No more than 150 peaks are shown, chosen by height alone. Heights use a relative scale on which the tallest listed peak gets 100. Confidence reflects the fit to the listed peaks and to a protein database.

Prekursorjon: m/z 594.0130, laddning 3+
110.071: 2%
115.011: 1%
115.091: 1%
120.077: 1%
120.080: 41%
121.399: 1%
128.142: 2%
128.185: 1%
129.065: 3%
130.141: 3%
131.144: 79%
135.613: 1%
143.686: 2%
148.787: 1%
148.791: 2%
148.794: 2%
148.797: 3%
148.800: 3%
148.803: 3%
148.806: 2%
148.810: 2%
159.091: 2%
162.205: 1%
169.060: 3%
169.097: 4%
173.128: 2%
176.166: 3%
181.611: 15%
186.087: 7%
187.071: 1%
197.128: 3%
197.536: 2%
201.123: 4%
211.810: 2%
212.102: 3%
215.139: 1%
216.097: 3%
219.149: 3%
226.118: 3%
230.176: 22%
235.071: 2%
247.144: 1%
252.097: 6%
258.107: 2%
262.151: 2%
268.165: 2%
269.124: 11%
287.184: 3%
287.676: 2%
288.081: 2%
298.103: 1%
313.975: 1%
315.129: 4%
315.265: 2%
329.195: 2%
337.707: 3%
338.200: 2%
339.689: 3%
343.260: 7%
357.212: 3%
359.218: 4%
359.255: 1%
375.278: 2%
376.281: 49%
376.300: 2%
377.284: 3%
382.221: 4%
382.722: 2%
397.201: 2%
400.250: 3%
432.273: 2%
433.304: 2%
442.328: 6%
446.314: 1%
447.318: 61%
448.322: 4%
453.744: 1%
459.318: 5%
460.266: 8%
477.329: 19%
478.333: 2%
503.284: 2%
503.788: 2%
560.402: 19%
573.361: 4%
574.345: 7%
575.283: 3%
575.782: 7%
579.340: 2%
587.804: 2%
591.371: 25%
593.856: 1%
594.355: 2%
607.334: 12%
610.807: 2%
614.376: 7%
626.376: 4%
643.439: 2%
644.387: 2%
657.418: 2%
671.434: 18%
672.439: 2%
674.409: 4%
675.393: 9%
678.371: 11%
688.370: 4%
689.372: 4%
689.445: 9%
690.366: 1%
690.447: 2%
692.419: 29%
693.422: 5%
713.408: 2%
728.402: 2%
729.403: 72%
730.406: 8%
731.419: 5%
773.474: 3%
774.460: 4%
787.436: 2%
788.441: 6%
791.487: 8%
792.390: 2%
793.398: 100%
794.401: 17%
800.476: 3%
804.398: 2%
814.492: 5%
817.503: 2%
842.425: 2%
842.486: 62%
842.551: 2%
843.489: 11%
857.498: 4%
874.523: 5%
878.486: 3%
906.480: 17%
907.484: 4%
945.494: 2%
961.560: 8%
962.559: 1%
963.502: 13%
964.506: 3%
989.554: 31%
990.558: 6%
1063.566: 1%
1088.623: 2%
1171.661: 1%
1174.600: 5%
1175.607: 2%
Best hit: [TMT6plex]-LVGDDLFVTNTK[TMT6plex], probability 0.99
Modified residues: a TMT 6/10/11-plex tag on the N-terminus and a TMT 6/10/11-plex tag on K12; Elemental formula: C75[13C]8H136N16[15N]2O24; Share of listed intensity explained: 50%; Bond coverage: 10 of 11; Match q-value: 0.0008; Neutral mass: 1779.017 Da; Cleavage: one end was not made by the enzyme; Stretches of unproven order: G3-D4
Fragment ions: 131.144 reporter, 729.403 b5, 842.486 b6, 376.281 y1, 120.080 imm. F, 989.554 b7, 692.419 y4, 591.371 y3, 477.329 y2, 843.489 b6 iso1, 675.393 y4-NH3, 961.560 a7, 791.487 y5, 730.406 b5 iso1, 614.376 b4, 574.345 y3-NH3, 343.260 b1, 990.558 b7 iso1, 442.328 b2, 814.492 a6, 693.422 y4 iso1, 459.318 y2-H2O, 774.460 y5-NH3, 573.361 y3-H2O, 674.409 y4-H2O, 201.123 internal VT, 219.149 internal FV-CO, 130.141 reporter, 216.097 internal TN, 287.184 y3-H2O^2, 773.474 y5-H2O, 377.284 y1 iso1, 337.707 y4-H2O^2, 338.200 y4-NH3^2, 1088.623 b8, 287.676 y3-NH3^2, 478.333 y2 iso1, 173.128 internal VT-CO, 315.265 a1, 128.142 reporter, 247.144 internal FV, 1171.661 b9-H2O, 962.559 a7 iso1, 359.255 y1-NH3

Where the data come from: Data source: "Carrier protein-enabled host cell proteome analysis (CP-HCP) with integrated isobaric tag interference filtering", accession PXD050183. Source species: Escherichia coli. Sample details: strain: DH5-alpha; material: cell lysate digest; medium: LB broth. Digestion was done with trypsin. Spectra were recorded on Orbitrap Fusion using HCD fragmentation.